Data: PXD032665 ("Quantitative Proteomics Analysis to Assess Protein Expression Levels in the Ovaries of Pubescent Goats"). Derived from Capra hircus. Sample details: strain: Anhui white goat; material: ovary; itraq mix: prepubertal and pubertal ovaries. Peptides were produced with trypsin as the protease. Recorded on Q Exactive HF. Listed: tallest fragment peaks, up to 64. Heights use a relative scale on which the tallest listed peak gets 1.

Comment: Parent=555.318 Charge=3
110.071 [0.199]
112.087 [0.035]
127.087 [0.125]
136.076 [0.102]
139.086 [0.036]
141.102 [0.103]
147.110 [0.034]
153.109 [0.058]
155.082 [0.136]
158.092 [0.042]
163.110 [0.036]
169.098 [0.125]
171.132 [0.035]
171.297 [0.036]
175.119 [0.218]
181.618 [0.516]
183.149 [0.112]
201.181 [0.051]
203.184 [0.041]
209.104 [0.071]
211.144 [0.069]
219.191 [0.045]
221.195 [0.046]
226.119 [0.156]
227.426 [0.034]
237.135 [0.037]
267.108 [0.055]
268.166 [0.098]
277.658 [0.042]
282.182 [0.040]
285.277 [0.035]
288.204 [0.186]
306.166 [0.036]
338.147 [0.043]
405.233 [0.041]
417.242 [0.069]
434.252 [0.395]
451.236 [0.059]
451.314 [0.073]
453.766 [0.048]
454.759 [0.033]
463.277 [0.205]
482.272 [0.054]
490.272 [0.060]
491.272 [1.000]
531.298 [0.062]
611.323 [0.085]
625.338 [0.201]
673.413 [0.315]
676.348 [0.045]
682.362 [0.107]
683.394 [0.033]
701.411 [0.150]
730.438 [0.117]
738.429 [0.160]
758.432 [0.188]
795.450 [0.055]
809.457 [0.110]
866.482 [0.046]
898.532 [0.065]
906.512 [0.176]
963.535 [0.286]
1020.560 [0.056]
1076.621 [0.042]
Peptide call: (+304.21)-E(+57.02)PLGPALAHELR (confidence 70%)
Fragment annotation: immonium H at 110.071, immonium R-NH3 at 112.087, internal-GP-CO at 127.087, internal-PA-CO at 141.102, internal-GP at 155.082, y(1)-NH3 at 158.092, internal-PA at 169.098, y(1) at 175.119, internal-PL-CO at 183.149, internal-AH at 209.104, internal-PL at 211.144, internal-GPA at 226.119, internal-HE at 267.108, internal-PLG at 268.166, y(4)^2+ at 277.658, internal-PAL at 282.182, y(2) at 288.204, internal-AHE at 338.147, y(7)^2+ at 405.233, y(3) at 417.242, y(8)^2+ at 453.766, a(1) at 463.277, y(9)^2+ at 482.272, b(1) at 491.272, y(5) at 625.338, a(3) at 673.413, b(3)-H2O at 683.394, b(3) at 701.411, a(4) at 730.438, y(6) at 738.429, b(4) at 758.432, y(7) at 809.457, y(8) at 906.512, y(9) at 963.535, y(10) at 1076.621